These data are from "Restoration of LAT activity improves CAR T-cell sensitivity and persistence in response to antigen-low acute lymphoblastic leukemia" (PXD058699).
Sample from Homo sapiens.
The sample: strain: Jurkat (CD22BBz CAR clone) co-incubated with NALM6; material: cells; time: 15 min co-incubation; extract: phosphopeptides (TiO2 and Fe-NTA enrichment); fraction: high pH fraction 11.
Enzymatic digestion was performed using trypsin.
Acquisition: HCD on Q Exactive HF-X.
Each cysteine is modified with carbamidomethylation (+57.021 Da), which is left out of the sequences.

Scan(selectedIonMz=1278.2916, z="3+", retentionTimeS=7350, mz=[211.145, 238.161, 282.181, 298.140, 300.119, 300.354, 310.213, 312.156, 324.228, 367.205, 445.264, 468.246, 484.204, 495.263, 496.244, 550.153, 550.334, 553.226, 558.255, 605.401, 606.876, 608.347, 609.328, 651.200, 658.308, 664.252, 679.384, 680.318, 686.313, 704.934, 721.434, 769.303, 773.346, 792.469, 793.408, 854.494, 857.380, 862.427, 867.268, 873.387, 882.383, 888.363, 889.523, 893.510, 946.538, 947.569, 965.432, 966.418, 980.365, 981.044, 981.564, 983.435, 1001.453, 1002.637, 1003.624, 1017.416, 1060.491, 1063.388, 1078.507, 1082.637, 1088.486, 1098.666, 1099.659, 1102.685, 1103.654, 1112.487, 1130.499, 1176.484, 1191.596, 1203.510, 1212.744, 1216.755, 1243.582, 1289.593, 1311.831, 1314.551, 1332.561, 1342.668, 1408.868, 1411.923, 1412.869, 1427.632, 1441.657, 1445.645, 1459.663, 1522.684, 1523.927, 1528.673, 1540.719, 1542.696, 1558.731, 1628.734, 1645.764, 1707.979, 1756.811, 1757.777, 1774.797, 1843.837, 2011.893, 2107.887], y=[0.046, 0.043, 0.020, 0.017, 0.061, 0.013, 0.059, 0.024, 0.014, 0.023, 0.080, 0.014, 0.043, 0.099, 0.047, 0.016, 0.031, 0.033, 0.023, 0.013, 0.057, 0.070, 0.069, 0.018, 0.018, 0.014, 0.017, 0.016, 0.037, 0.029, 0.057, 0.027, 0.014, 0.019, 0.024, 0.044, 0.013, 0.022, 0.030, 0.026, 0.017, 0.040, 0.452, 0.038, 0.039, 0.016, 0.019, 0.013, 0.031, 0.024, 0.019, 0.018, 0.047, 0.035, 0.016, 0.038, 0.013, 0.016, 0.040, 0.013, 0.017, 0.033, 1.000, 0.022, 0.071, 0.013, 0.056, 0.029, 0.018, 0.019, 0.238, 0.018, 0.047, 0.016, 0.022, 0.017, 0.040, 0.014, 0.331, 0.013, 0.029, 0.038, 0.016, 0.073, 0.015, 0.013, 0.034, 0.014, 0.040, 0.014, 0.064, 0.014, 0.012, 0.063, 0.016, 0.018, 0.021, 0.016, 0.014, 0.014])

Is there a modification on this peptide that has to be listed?
Yes. To report: phosphorylation on S18 and a heavy SILAC label on R36.

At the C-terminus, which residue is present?
That is arginine (R).

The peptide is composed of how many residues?
Length: 36 residues.

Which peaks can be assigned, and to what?
mz,ion
238.161,y2
367.205,y3
495.263,y4
608.347,y5
721.434,y6
792.469,y7
889.523,y8
445.264,y8++
1099.659,y10
550.334,y10++
1212.744,y11
606.876,y11++
1408.868,y13
704.934,y13++
1707.979,y16
854.494,y16++
946.538,y18++
658.308,b7
1001.453,b10
1088.486,b11
1203.510,b12
1332.561,b13
1445.645,b14
1558.731,b15
1645.764,b16
1774.797,b17
1082.637,y10-NH3
981.044,y19-H3PO4++
298.140,b3-H2O
983.435,b10-H2O
1314.551,b13-H2O
1427.632,b14-H2O
1540.719,b15-H2O
1628.734,b16-NH3
1757.777,b17-NH3
1843.837,b18-H3PO4
2107.887,b20-H2O
1060.491,a11
211.145,int(LP)
282.181,int(LPA)
300.119,int(PSD)
310.213,int(PVL)
312.156,int(DPV)
324.228,int(LPL)
484.204,int(PSPSD)
496.244,int(PSDPV)
558.255,int(PGTSSQ)
605.401,int(PLPALI)
609.328,int(PSDPVL)

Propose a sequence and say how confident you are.
VSEPGTSSQQSDEILSES(ph)PSPSDPVLPLPALIQEGR(+6), probability 90% / VSEPGTSSQQSDEILSESPS(ph)PSDPVLPLPALIQEGR(+6), probability 5%

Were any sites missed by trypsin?
Zero.

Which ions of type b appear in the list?
b7, b10, b11, b12, b13, b14, b15, b16 and b17.

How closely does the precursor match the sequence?
Taking 1278.2872 as the calculated m/z, the error equals +3.4 ppm.